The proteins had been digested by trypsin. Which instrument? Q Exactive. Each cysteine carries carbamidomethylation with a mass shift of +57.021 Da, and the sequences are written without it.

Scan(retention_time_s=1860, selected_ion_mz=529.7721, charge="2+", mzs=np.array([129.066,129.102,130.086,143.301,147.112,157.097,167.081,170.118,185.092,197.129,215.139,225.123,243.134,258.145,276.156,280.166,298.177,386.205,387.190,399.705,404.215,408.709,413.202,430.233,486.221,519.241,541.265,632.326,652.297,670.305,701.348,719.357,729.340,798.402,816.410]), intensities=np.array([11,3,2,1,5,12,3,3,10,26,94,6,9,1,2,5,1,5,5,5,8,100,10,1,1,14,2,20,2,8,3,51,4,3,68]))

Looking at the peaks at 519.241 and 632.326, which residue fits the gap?
A gap of 113.085 fits leucine or isoleucine (L/I), residue mass 113.084.

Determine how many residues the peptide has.
9 residues long.

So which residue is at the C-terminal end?
Lysine (K).

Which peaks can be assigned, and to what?
147.112  y1+ +K
276.156  y2+ +E
404.215  y3+ +Q
519.241  y4+ +D
632.326  y5+ +L
719.357  y6+ +S
816.410  y7+ +P
408.709  y7++
243.134  b2+ +EI
129.102  y1-H2O+
130.086  y1-NH3+
258.145  y2-H2O+
386.205  y3-H2O+
387.190  y3-NH3+
701.348  y6-H2O+
798.402  y7-H2O+
399.705  y7-H2O++
225.123  b2-H2O+
215.139  a2+
157.097  int PS-CO
167.081  int PS-H2O
185.092  int PS
280.166  int IPS-H2O
298.177  int IPS
413.202  int PSLD
486.221  int LDQE
541.265  int PSLDQ
670.305  int PSLDQE

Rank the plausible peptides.
EIPSLDQEK, 99%

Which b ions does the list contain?
b2.

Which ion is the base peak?
The identity of the m/z 408.709 peak is y7++: the last 7 residues (PSLDQEK), charge 2+.

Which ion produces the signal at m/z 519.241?
For m/z 519.241, the assignment is y4+: the last 4 residues (DQEK), charge 1+.

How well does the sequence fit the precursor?
Using the theoretical m/z of 529.7719, one obtains an error of +0.5 ppm.